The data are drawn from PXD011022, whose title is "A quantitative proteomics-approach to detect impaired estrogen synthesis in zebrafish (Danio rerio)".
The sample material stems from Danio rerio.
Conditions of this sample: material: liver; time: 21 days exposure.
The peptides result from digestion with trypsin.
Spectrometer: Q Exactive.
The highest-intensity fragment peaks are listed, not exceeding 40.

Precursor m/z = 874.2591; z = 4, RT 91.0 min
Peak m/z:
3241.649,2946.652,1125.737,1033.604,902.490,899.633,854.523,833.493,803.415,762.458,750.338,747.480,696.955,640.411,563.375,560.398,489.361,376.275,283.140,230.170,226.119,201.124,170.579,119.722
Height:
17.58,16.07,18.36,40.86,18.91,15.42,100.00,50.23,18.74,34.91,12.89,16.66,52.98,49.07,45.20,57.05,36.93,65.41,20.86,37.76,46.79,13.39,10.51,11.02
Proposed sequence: [TMT6plex]-LK[TMT6plex]PLSQPGITVDIMNPQGITVASDAIK[TMT6plex]
ID confidence: fairly high
Mods: a TMT 6/10/11-plex tag on the N-terminus, a TMT 6/10/11-plex tag on K2 and a TMT 6/10/11-plex tag on K27
Chemical formula: C148[13C]12H272N35[15N]3O45S
Theoretical neutral mass: 3493.0198 Da
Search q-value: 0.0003
Stretches of unproven order: L1-Q6, P7-G8, V11-D12, I13-I19, T20-V21, S23-D24
Peak annotations:
376.275 y1
489.361 y2
560.398 y3
762.458 y5
833.493 y6
1033.604 y8
1125.737 b6
563.375 b6^2+
640.411 b8^2+
696.955 b9^2+
747.480 b10^2+
854.523 b12^2+
201.124 int. LS
226.119 int. QP
283.140 int. QPG
230.170 whole tag